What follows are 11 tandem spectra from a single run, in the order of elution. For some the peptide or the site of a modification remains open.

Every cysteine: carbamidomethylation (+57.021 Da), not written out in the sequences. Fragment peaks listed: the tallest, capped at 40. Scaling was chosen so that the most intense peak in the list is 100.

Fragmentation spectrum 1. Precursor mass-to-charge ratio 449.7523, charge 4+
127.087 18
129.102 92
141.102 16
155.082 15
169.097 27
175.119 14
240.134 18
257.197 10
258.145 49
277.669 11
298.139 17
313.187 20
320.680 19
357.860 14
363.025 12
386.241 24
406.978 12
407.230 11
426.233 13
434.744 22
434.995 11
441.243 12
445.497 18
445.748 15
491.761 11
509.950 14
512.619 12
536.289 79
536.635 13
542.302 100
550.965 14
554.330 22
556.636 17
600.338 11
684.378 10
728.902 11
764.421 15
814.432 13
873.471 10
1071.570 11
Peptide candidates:
1. KPAEKK[Carbamyl]PTTEEKKPAA: long shot, 20%
2. KPAEK[Carbamyl]KPTTEEKKPAA: long shot, 5%
3. K[Carbamyl]PAEKKPTTEEKKPAA: long shot, 5%
Annotation for the first candidate: [(536.289, "y10 2+"), (258.145, "y3"), (386.241, "y4"), (554.330, "b5"), (313.187, "y6-H2O 2+"), (240.134, "y3-H2O"), (445.497, "precursor-NH3 4+"), (556.636, "y15 3+"), (298.139, "int PAE"), (445.748, "precursor-NH3 4+ iso1"), (357.860, "y10 3+"), (426.233, "b4"), (1071.570, "y10"), (277.669, "b5 2+"), (873.471, "y8")]

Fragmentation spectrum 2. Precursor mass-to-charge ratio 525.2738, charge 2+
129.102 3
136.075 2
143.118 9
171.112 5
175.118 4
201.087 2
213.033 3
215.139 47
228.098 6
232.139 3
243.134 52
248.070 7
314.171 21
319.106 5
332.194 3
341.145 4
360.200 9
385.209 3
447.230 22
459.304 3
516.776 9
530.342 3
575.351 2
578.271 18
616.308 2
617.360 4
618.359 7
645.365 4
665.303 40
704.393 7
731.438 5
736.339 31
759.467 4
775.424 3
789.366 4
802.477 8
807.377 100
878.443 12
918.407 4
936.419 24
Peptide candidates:
1. SCALSNVK[Carbamyl]K: toss-up, 40%
Annotation: [(802.477, "y7"), (618.359, "y5"), (248.070, "b2"), (319.106, "b3"), (731.438, "y6"), (129.102, "y1-H2O")]

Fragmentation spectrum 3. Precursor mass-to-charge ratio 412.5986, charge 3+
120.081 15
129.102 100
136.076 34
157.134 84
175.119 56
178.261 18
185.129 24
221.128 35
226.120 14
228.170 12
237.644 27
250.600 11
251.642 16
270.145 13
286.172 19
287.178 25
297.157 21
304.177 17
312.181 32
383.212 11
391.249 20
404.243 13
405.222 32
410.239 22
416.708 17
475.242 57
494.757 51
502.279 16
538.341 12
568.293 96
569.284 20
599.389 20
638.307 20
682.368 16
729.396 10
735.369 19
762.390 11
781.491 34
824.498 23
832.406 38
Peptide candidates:
1. ALVKPQAIK[Carbamyl]PK: long shot, 15%
2. ALVKPQAIKPK[Carbamyl]: long shot, 15%
3. ALVK[Carbamyl]PQAIKPK: long shot, 5%
Annotation for the first candidate: [(129.102, "y1-H2O"), (157.134, "a2"), (185.129, "b2"), (824.498, "y7"), (599.389, "y5"), (404.243, "y7-NH3 2+")]

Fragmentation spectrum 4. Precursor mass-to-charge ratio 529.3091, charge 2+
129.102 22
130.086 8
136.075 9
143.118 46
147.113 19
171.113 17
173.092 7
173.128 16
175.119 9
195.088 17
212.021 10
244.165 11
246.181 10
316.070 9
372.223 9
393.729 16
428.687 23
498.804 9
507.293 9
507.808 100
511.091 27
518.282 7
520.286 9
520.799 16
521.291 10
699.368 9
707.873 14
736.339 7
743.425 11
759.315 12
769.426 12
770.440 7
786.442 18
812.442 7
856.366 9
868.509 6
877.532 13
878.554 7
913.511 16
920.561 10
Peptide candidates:
1. HGYIK[Carbamyl]GIVK: likely, 75%
Annotation: [(129.102, "y1-H2O"), (147.113, "y1"), (195.088, "b2"), (520.799, "precursor-NH3 2+"), (920.561, "y8"), (246.181, "y2"), (136.075, "imm Y"), (130.086, "y1-NH3"), (812.442, "b7")]

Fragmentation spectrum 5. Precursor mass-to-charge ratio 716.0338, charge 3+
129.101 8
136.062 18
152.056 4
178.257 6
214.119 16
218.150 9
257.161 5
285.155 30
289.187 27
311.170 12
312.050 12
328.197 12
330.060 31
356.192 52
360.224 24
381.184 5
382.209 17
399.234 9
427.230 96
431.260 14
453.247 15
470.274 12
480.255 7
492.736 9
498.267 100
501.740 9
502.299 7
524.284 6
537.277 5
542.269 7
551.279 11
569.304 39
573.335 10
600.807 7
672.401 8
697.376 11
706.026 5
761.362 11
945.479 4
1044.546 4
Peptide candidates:
1. ELHAQGHQTVVLAPEVNM[Oxidation]R selected as M+1: toss-up, 60%
Annotation: [(761.362, "y6"), (551.279, "b10 2+"), (501.740, "b9 2+"), (492.736, "b9-H2O 2+"), (542.269, "b10-H2O 2+"), (600.807, "b11 2+"), (381.184, "y6 2+"), (945.479, "y8"), (1044.546, "y9")]

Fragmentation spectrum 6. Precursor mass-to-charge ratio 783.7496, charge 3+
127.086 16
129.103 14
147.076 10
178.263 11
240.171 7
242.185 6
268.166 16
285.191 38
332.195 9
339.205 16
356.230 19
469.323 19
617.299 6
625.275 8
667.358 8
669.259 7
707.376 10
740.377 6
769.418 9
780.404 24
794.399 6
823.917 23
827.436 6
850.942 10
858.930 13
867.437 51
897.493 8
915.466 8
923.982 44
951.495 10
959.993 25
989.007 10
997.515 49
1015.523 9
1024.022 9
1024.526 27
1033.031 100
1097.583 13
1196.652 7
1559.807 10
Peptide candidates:
1. IK[Carbamyl]AFLSSPEHVNRPINGNGKQ: likely, 80%
2. [Carbamyl]-IKAFLSSPEHVNRPINGNGKQ: long shot, 10%
Annotation for the first candidate: [(1033.031, "y19 2+"), (867.437, "y16 2+"), (997.515, "y18 2+"), (285.191, "b2"), (1024.526, "y19-NH3 2+"), (780.404, "y14 2+"), (823.917, "y15 2+"), (356.230, "b3"), (339.205, "b3-NH3"), (268.166, "b2-NH3"), (1097.583, "y10"), (858.930, "y16-NH3 2+"), (989.007, "y18-NH3 2+"), (1559.807, "y14"), (147.076, "y1"), (1024.022, "y19-H2O 2+"), (332.195, "y3"), (667.358, "y12 2+"), (915.466, "y17-NH3 2+"), (1196.652, "y11"), (827.436, "y8"), (617.299, "y6")]

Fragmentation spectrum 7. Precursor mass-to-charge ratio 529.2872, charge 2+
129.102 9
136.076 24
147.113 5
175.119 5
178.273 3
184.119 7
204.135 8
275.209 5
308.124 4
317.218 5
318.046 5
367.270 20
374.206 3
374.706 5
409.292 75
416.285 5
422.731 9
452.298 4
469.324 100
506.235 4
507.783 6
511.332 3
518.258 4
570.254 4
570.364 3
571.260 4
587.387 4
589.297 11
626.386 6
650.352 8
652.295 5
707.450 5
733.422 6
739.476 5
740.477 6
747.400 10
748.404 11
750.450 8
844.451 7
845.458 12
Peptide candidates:
1. SGYYK[Carbamyl]VLGK: likely, 75%
Annotation: [(136.076, "imm Y"), (129.102, "y1-H2O"), (750.450, "y6"), (204.135, "y2"), (733.422, "y6-NH3"), (416.285, "y4"), (317.218, "y3"), (147.113, "y1"), (308.124, "b3"), (587.387, "y5"), (570.364, "y5-NH3")]

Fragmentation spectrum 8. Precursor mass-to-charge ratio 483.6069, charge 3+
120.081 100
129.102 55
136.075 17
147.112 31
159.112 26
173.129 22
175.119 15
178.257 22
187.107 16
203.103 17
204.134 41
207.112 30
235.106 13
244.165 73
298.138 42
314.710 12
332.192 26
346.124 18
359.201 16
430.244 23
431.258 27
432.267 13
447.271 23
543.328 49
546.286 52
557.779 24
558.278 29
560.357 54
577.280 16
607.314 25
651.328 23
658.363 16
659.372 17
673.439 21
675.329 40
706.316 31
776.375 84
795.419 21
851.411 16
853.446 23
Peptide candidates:
1. KFK[Carbamyl]LITEDVQGK: toss-up, 50%
2. [Carbamyl]-KFKLITEDVQGK: long shot, 25%
3. K[Carbamyl]FKLITEDVQGK: long shot, 15%
Annotation for the first candidate: [(120.081, "imm F"), (776.375, "y7"), (129.102, "y1-H2O"), (560.357, "b4"), (546.286, "y5"), (543.328, "b4-NH3"), (204.134, "y2"), (675.329, "y6"), (147.112, "y1"), (431.258, "y4"), (332.192, "y3"), (430.244, "b3-NH3"), (447.271, "b3"), (673.439, "b5"), (346.124, "int TED"), (187.107, "y2-NH3")]

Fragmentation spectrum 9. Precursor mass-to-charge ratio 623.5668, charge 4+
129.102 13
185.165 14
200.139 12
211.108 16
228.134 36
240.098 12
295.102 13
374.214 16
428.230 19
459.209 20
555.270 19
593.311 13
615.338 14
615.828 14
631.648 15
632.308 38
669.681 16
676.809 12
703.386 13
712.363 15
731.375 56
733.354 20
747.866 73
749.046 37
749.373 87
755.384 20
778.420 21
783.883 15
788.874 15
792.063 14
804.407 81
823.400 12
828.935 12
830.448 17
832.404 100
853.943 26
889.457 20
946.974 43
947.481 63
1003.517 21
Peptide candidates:
1. VQQEIDAVIGQVRHPEMADQAR selected as M+1: near certain, 98%
Annotation: [(749.373, "b20 3+ iso1"), (804.407, "y14 2+"), (747.866, "y13 2+"), (947.481, "y17 2+ iso1"), (946.974, "y17 2+"), (749.046, "b20 3+"), (228.134, "b2"), (853.943, "y15 2+"), (778.420, "b14-H2O 2+"), (1003.517, "y18 2+"), (459.209, "y8 2+"), (889.457, "y16 2+"), (374.214, "y3"), (211.108, "b2-NH3"), (712.363, "y19 3+"), (631.648, "y17 3+"), (593.311, "y16 3+"), (200.139, "a2")]

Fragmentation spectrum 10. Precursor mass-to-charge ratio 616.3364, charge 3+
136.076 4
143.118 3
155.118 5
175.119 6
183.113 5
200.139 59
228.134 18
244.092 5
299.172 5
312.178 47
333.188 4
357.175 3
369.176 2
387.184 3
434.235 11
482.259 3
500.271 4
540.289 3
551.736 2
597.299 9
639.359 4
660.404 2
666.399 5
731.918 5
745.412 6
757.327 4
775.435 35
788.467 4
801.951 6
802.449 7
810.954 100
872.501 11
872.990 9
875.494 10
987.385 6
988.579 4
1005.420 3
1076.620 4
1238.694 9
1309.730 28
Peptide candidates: no reliable match

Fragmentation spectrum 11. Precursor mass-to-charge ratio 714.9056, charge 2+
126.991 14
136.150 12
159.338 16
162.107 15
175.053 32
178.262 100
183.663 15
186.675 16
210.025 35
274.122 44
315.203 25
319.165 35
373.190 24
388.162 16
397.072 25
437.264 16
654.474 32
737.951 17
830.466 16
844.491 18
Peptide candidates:
1. [Carbamyl]-MVVLLCNLKPAK: long shot, 35%
Annotation: [(274.122, "b2"), (175.053, "b1"), (315.203, "y3"), (373.190, "b3"), (388.162, "int LCN")]

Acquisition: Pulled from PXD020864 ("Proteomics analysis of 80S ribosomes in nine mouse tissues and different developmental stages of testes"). The sample is from Mus musculus. Recorded for this sample: material: liver; time: adult; extract: 80S ribosome (monosome) proteins. Protein digestion was performed with trypsin. Data were collected with HCD fragmentation on Orbitrap Fusion Lumos.